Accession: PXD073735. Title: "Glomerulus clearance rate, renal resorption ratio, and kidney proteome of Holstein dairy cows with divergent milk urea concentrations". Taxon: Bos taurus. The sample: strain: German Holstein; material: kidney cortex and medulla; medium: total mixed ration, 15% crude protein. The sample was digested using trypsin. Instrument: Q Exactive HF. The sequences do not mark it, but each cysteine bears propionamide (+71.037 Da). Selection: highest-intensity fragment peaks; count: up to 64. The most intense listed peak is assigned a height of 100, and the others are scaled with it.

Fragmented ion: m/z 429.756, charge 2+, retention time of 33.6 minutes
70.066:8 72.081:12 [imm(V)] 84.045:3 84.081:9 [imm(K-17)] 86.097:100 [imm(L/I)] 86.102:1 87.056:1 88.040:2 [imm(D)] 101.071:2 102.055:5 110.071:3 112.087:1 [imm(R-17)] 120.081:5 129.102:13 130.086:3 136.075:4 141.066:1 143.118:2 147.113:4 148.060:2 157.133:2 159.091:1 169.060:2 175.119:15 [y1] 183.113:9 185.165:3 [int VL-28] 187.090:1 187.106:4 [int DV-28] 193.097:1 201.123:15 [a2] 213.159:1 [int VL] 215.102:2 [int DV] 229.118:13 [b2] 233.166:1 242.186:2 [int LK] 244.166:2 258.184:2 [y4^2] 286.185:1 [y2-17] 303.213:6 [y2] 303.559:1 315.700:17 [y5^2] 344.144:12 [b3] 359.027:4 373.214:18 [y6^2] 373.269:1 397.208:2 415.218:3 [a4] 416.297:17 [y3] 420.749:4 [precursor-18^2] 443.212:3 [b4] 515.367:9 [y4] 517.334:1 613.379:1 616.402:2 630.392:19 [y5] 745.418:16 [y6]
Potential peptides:
1. LS(fo)DVLKR	0.90
Molecular formula: C37H67N11O12 | Bond coverage: 6 of 6 | Protein match: E3 ubiquitin-protein ligase TRIP12 (TRIP12, E1B7Q7) | Organism: Bos taurus